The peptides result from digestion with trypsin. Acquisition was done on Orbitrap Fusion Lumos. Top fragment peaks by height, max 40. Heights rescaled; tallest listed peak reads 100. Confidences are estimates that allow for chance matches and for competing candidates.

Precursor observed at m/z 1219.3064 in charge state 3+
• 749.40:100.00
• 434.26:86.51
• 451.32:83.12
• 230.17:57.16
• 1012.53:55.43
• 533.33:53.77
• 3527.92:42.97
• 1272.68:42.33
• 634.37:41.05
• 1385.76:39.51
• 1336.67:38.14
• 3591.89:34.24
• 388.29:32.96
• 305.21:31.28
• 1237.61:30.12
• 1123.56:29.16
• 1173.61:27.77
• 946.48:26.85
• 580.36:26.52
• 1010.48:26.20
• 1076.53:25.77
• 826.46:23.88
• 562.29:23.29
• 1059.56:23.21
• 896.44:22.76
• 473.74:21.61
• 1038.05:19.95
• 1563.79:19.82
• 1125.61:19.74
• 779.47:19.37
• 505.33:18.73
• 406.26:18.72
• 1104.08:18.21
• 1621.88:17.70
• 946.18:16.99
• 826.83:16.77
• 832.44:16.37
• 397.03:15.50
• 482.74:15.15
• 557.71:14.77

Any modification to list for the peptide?
Yes. The peptide carries the following: a TMTpro tag on the N-terminus, oxidation on M5, a TMTpro tag on K17, oxidation on M22 and a TMTpro tag on K24.

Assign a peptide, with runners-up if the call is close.
- (tmtpro)-EVTDM(ox)NLNVINEGGIDK(tmtpro)LGEYM(ox)EK(tmtpro) (99%)

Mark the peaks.
305.21 is cleaved tag; 406.26 is a1+; 434.26 is b1+; 451.32 is y1+; 505.33 is a2+; 533.33 is b2+; 580.36 is y2+; 634.37 is b3+; 749.40 is b4+; 826.46 is y4-CH4SO+; 832.44 is b5-CH4SO+; 896.44 is b5+; 946.48 is b6-CH4SO+; 1010.48 is b6+; 1012.53 is y6-CH4SO+; 1038.05 is y13-H2O++; 1059.56 is b7-CH4SO+; 1076.53 is y6+; 1104.08 is y14++; 1123.56 is b7+; 1125.61 is y7-CH4SO+; 1173.61 is b8-CH4SO+; 1237.61 is b8+; 1272.68 is b9-CH4SO+; 1336.67 is b9+; 1385.76 is b10-CH4SO+; 1563.79 is b11+

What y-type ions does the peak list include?
y1, y2, y6 and y14.